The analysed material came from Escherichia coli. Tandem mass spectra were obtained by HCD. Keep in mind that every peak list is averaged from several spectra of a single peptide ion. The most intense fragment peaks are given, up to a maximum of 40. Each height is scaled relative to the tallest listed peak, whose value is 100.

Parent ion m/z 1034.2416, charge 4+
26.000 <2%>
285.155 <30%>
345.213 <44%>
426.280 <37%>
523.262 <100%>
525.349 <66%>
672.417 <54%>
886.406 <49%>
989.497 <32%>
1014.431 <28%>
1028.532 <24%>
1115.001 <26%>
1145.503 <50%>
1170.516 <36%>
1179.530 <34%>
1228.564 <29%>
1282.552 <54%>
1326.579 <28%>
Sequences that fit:
1) RAVVVFSGGQDSTTC[+57.0215]LVQALQQYDEVHC[+57.0215]VTFDYGQR	fairly high
Chemical formula: C178H273N51O59S2 | Calculated monoisotopic mass: 4132.9371 Da | Matched intensity: 73% | Backbone bonds with an ion: 9 of 35
Interpreted peaks: b4 (426.280), y4 (523.262), b5 (525.349), b6 (672.417), y7 (886.406), y16-NH3++ (1014.431), y18++ (1115.001), y9 (1145.503), y19-NH3++ (1170.516), y20++ (1228.564), y10 (1282.552)